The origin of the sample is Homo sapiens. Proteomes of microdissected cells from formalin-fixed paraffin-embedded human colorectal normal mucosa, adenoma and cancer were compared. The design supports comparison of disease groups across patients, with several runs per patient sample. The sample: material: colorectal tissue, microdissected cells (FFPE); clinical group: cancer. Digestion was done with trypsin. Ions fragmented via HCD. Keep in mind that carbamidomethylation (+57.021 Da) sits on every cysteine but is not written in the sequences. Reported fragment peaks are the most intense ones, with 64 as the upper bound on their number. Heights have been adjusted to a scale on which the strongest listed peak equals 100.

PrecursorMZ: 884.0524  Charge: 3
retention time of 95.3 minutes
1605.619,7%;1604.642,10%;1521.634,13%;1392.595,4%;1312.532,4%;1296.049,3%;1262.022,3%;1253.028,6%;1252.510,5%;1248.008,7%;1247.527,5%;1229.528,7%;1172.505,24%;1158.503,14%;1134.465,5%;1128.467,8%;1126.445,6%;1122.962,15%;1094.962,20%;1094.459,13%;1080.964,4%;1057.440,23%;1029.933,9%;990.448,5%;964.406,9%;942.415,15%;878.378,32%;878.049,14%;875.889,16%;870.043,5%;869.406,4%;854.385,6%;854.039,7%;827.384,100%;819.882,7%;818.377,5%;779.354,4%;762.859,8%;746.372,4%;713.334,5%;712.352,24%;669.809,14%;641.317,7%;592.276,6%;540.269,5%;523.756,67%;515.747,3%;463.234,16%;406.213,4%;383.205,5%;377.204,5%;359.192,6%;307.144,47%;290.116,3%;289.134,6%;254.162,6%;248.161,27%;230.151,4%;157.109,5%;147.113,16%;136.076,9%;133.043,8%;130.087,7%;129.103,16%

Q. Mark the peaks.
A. y1 +K = 147.11, y2 +C = 307.14, y3 +V = 406.21, y4 +G = 463.23, y5 +E = 592.28, y9 = 1126.45, y11 +SV = 1312.53, y13 +YE = 1604.64, y19++ = 1134.47, y21++ +PE = 1247.53, b2 +RP = 254.16, b3 +E = 383.21, b9++ = 523.76, b11++ +YE = 669.81, b13++ +SV = 762.86, b14++ +N = 819.88, b17++ +ECM = 1029.93, b18++ +E = 1094.46, b19++ +G = 1122.96, b20++ +V = 1172.51, b21++ +C = 1252.51, y1-H2O = 129.10, y1-NH3 = 130.09, y2-H2O = 289.13, y2-NH3 = 290.12, b15-NH3++ = 875.89, prec-H2O+++ = 878.05, prec-NH3+++ = 878.38, immonium C(cam) = 133.04, immonium Y = 136.08, b18++ isotope = 1094.96

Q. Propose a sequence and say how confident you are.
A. {"RPEGRTYADYESVNECMEGVCK": "almost certain"}

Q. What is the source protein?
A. Enhancer of rudimentary homolog (ERH, P84090), residues 13 to 34.

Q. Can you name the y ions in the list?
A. y1, y2, y3, y4, y5, y9, y11, y13, y19 and y21.

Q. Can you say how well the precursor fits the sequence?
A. The expected m/z is 884.0492, making the error +3.6 ppm.